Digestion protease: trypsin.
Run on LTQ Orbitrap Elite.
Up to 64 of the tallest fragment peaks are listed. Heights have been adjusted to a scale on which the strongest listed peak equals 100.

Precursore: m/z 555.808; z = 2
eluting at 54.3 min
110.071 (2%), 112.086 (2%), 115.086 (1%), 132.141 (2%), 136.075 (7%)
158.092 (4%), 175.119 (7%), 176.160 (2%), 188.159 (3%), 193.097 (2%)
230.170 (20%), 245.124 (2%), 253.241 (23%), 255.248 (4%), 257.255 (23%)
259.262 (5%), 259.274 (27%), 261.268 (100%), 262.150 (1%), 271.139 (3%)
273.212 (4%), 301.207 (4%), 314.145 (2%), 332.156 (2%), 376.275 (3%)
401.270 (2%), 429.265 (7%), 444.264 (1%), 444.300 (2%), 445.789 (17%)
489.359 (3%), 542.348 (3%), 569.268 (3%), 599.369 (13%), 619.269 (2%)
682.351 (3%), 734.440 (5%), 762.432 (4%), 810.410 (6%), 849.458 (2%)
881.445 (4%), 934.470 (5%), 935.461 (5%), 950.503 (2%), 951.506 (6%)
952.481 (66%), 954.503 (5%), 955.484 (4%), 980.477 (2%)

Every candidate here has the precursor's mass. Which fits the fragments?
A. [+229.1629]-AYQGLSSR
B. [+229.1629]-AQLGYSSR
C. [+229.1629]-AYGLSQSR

B, that is, [+229.1629]-AQLGYSSR.

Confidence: firm
Ions assigned:
- 175.119: y1+
- 262.150: y2+
- 569.268: y5+
- 682.351: y6+
- 810.410: y7+
- 301.207: b1+
- 429.265: b2+
- 542.348: b3+
- 599.369: b4+
- 762.432: b5+
- 849.458: b6+
- 158.092: y1-NH3+
- 245.124: y2-NH3+
- 332.156: y3-NH3+
- 273.212: a1+
- 401.270: a2+
- 734.440: a5+
- 112.086: imm R-NH3
- 136.075: imm Y
- 230.170: tag ion